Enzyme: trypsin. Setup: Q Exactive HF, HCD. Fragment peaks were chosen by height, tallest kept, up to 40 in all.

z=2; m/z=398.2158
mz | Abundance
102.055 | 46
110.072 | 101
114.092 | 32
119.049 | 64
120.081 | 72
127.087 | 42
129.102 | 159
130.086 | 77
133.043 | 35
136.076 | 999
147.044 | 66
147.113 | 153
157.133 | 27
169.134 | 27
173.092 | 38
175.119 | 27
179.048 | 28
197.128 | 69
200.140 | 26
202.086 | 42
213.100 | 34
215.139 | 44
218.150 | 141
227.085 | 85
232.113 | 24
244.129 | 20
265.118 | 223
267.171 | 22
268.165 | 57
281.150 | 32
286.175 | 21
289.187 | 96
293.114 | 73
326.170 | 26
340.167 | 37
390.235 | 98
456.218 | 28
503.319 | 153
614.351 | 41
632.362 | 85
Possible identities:
1. YELTAAK [almost certain]
PTMs: none; Theoretical neutral mass: 794.4174 Da; Matched intensity: 75%; Cleavages seen: 6 of 6
Ions assigned: 102.055 E immonium, 129.102 y1-H2O, 130.086 y1-NH3, 136.076 Y immonium, 147.113 y1, 173.092 int TA, 197.128 int LT-H2O, 200.140 y2-H2O, 215.139 int LT, 218.150 y2, 244.129 int TAA, 265.118 a2, 268.165 int LTA-H2O, 286.175 int LTA, 289.187 y3, 293.114 b2, 390.235 y4, 503.319 y5, 614.351 y6-H2O, 632.362 y6